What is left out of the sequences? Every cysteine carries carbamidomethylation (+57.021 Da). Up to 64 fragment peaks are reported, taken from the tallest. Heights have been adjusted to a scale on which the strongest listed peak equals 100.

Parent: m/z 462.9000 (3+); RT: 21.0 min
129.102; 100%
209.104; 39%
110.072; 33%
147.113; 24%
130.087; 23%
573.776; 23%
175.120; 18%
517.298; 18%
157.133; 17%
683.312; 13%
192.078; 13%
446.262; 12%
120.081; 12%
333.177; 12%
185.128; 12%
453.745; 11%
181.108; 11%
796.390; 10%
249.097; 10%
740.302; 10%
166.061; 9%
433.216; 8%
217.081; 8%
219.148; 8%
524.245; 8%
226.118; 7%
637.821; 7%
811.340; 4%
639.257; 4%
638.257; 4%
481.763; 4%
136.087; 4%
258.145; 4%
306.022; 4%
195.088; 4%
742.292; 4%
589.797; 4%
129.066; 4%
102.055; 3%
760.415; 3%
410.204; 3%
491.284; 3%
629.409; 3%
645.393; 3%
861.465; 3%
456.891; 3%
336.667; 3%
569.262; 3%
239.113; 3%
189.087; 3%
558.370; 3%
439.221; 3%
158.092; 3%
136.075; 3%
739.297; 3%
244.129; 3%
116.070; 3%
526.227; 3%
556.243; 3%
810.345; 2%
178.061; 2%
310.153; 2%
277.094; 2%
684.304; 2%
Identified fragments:
  147.113 y1+
  333.177 y3+
  446.262 y4+
  517.298 y5+
  645.393 y6+
  760.415 y7+
  861.465 y8+
  481.763 y9++
  589.797 y11++
  439.221 y12+++
  209.104 b2+
  310.153 b3+
  526.227 b5+
  742.292 b7+
  129.102 y1-H2O+
  130.087 y1-NH3+
  258.145 y2-H2O+
  181.108 a2+
  456.891 prec-H2O+++
  102.055 Imm-E
  110.072 Imm-H
Rank 1: AHTDTTDKALGEK (confidence 0.99)
Monoisotopic mass: 1385.6787 Da | Mass error: -0.4 ppm | Intensity explained: 53% | Bond coverage: 11 of 12 | Taxon: Homo sapiens | Peptide ends: one end was not made by the enzyme

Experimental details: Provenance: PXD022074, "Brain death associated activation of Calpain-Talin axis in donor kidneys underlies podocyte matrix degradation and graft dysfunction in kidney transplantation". Source organism: Homo sapiens. Experimental condition: run type: fraction series; material: kidney cortex biopsy, pooled; fraction: gel slice 16. Protease for the digest: trypsin. MS used: Q Exactive HF.